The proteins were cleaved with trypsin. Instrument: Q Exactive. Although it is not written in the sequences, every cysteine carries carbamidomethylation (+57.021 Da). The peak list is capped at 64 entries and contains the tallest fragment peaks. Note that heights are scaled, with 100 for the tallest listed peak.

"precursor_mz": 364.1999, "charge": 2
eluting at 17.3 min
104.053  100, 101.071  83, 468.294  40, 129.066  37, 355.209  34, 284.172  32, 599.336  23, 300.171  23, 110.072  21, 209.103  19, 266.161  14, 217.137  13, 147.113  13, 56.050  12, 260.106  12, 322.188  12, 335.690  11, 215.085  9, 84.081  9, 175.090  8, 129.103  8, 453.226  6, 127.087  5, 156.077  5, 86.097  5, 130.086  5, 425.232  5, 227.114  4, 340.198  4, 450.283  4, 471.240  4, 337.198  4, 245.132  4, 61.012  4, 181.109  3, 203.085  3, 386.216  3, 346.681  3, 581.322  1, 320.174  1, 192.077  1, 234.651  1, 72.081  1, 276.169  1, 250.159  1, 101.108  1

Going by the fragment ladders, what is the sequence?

Precursor (2+) at m/z 364.1999: neutral mass 726.385 Da.

y series from the C-terminal end, starting value H2O + H+ (19.018):
y1 147.113: +128.095 = K
y2 284.172: +137.059 = H
y3 355.209: +71.037 = A
y4 468.294: +113.085 = L/I
y5 599.336: +131.042 = M
Gap from the last y ion to MH+: 128.06 = a gap consistent with Q, or A + G

Reading the b ions from the N-terminus, with a proton (1.007) as the start:
b? 129.066: +128.059 = a gap consistent with Q, or A + G
b? 260.106: +131.040 = M

Partial sequence: [128.059 Da]MLAHK. Each L may be isoleucine.

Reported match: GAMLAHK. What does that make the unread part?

GA accounts for the 128.059 gap (calc. 128.059).
Total: 726.385 Da calculated, 726.385 Da from the precursor.

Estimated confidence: 99%
Assigned peaks:
* 84.081 = imm K-17
* 86.097 = imm L/I
* 101.071 = a2
* 101.108 = imm K
* 104.053 = imm M
* 110.072 = imm H
* 129.066 = b2
* 129.103 = y1-18
* 130.086 = y1-17
* 147.113 = y1
* 175.090 = int AM-28
* 181.109 = int AH-28
* 203.085 = int AM
* 209.103 = int AH
* 217.137 = int ML-28
* 234.651 = y4(2+)
* 245.132 = int ML
* 260.106 = b3
* 266.161 = y2-18
* 284.172 = y2
* 300.171 = y5(2+)
* 322.188 = int LAH
* 335.690 = y6(2+)
* 337.198 = y3-18
* 355.209 = y3
* 450.283 = y4-18
* 453.226 = int MLAH
* 468.294 = y4
* 599.336 = y5